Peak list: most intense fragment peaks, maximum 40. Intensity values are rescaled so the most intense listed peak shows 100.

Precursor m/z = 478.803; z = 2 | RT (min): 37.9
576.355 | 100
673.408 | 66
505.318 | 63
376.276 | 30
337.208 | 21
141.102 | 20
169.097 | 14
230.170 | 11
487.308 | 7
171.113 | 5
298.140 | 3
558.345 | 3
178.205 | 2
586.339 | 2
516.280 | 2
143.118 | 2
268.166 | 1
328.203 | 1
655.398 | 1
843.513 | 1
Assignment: LGIPAEK(tmt) (0.99)
Calculated mass: 955.5905 Da | Cleavages seen: 6 of 6 | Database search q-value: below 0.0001 | Stretches of unproven order: none
Ions assigned: 376.276 y1, 505.318 y2, 576.355 y3, 673.408 y4, 337.208 y4 2+, 843.513 y6, 171.113 b2, 487.308 y2-H2O, 558.345 y3-H2O, 655.398 y4-H2O, 328.203 y4-H2O 2+, 143.118 a2, 141.102 internal PA-CO, 169.097 internal PA, 268.166 internal GIP, 298.140 internal PAE, 230.170 whole tag

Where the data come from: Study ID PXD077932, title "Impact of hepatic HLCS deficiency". The sample was sourced from Mus musculus. The sample: run type: fraction series; material: liver; genotype: Hlcs floxed; time: 24 h fasted; tmt mix: eGFP-injected control and iCre-injected Hlcs liver knockout; fraction: 17. Digestion was done with trypsin. The fragmentation method was HCD, and the measurements were made on Orbitrap Fusion Lumos.